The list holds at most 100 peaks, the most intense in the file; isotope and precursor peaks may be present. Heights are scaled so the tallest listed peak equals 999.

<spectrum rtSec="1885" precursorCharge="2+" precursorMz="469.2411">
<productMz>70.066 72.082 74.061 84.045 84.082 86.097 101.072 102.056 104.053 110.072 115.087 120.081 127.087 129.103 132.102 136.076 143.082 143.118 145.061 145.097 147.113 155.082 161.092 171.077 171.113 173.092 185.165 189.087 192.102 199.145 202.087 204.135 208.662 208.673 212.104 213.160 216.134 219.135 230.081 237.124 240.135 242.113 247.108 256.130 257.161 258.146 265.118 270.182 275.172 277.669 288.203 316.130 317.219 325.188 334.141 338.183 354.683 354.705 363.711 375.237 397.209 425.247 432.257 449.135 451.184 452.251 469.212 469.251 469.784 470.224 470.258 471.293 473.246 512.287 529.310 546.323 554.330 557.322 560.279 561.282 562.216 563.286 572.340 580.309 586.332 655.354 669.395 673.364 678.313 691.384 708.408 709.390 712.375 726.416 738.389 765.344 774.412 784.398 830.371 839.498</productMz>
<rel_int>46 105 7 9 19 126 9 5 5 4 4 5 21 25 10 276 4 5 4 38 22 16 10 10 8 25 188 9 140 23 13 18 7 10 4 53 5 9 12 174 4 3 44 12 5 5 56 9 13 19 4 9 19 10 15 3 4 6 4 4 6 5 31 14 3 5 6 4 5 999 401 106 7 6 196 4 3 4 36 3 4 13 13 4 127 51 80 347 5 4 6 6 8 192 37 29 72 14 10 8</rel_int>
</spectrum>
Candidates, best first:
- YTSGPGSRI 99%
Modifications: none | Molecular formula: C40H64N12O14 | Monoisotopic mass: 936.4665 Da | Precursor mass error: +1.2 ppm | Intensity explained: 36% | Bond coverage: 8 of 8 | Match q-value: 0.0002 | Protein: Keratin, type II cytoskeletal 8 (KRT8, P05787) | Residues: 25-33 | Species: Homo sapiens | Measured neutral mass: 936.468 Da
Annotation: 673.364 -> y7 | 136.076 -> immonium Y | 529.310 -> y5 | 237.124 -> a2 | 586.332 -> y6 | 86.097 -> immonium L/I | 774.412 -> y8 | 265.118 -> b2 | 655.354 -> y7-H2O | 70.066 -> immonium P | 247.108 -> b2-H2O | 432.257 -> y4 | 127.087 -> GP-CO internal | 155.082 -> GP internal | 334.141 -> b3-H2O | 171.077 -> TS-H2O internal | 132.102 -> y1 | 161.092 -> TS-CO internal | 189.087 -> TS internal | 74.061 -> immonium T | 512.287 -> y5-NH3 | 375.237 -> y3 | 212.104 -> GPG internal | 145.061 -> SG internal | 288.203 -> y2 | 242.113 -> SGP internal
Another precursor seems to contribute: VLGPTPVQK/2 at m/z 469.79, with 147.113 -> y1 | 213.160 -> b2 | 270.182 -> b3 | 275.172 -> y2 | 471.293 -> y4 | 572.340 -> y5 | 669.395 -> y6 | 726.416 -> y7 | 839.498 -> y8

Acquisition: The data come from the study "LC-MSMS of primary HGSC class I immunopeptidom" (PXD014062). Organism of origin: Homo sapiens. Sample conditions: material: ovarian tumor tissue; clinical group: high-grade serous ovarian carcinoma; extract: MHC class I immunoprecipitated peptides (W6/32). The workflow contained no protease digestion step. Mass spectrometer: Q Exactive HF.